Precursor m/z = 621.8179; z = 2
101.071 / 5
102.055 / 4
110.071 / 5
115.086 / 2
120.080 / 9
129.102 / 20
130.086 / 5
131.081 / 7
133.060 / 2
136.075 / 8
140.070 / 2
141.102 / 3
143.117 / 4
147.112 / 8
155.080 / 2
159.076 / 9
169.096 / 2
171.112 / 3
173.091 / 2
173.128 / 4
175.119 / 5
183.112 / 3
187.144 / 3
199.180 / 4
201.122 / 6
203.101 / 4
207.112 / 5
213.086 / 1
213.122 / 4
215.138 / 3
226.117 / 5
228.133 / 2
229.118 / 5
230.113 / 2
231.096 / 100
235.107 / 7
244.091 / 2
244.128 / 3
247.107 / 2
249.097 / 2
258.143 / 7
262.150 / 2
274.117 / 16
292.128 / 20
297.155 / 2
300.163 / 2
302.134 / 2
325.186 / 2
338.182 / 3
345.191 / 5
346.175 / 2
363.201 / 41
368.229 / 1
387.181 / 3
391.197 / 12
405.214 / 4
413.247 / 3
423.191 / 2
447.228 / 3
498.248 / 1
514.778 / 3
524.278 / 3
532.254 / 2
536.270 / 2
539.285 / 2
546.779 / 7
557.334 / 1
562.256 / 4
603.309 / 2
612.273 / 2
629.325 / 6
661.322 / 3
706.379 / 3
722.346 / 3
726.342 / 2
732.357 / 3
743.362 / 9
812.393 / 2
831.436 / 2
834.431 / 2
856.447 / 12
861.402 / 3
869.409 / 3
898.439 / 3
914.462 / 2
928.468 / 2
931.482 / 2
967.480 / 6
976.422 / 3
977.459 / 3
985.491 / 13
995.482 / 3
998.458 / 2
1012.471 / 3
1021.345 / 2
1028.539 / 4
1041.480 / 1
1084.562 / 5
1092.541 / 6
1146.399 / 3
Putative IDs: {"SAVELNSELH(+15.99)K": "fairly high, 90%"}
PTMs: oxidation on H10; Precursor mass error: -3.2 ppm; Share of listed intensity explained: 24%; Cleavages seen: 8 of 10; Neutral mass: 1241.621 Da
Labelled peaks: 129.102 = y1-18, 985.491 = y8, 856.447 = y7, 743.362 = y6, 159.076 = b2, 147.112 = y1, 131.081 = a2, 258.143 = b3, 967.480 = y8-18, 629.325 = y5, 110.071 = immonium H, 130.086 = y1-17, 1084.562 = y9, 102.055 = immonium E, 413.247 = y3, 387.181 = b4, 524.278 = y4-18, 726.342 = y6-17, 300.163 = y2

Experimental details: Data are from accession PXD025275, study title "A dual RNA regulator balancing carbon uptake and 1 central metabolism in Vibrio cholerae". Sample from Vibrio cholerae O1 biovar El Tor str. N16961. Sample details: material: cell lysate immunoprecipitate; genotype: wild type with SPA-tagged vcdP over-expression plasmid; treatment: anti-FLAG pull-down; medium: LB; time: mid-log phase. enzyme=trypsin. The instrument was Q Exactive Plus, and the fragmentation method was HCD.